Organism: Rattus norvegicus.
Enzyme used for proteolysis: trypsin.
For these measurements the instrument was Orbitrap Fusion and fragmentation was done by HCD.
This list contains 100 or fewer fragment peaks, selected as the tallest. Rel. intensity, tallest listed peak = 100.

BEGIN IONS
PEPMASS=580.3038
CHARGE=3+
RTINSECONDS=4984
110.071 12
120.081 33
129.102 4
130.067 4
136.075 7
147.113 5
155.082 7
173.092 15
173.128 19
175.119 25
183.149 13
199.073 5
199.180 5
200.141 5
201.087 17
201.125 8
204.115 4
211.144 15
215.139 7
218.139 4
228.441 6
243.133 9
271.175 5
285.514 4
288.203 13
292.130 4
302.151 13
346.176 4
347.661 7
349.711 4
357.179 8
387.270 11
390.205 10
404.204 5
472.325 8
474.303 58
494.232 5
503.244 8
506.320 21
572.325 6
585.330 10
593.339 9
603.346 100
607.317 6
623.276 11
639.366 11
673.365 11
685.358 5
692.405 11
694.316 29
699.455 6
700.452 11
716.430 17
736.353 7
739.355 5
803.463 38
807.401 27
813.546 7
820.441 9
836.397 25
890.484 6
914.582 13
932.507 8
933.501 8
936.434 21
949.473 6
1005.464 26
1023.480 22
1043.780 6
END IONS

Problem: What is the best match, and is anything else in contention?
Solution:
1. AEAVHDALESLESVLR: 0.99

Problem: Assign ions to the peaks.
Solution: 110.071 [immonium H]; 173.092 [a2]; 173.128 [internal SL-28]; 175.119 [y1]; 201.087 [b2]; 201.125 [internal SL]; 215.139 [internal LE-28]; 243.133 [internal LE]; 271.175 [y2-17]; 288.203 [y2]; 347.661 [b7^2]; 349.711 [y6-18^2]; 387.270 [y3]; 404.204 [b8^2]; 474.303 [y4]; 585.330 [y5-18]; 603.346 [y5]; 623.276 [b6]; 694.316 [b7]; 716.430 [y6]; 803.463 [y7]; 807.401 [b8]; 932.507 [y8]; 936.434 [b9]; 1005.464 [b10-18]; 1023.480 [b10]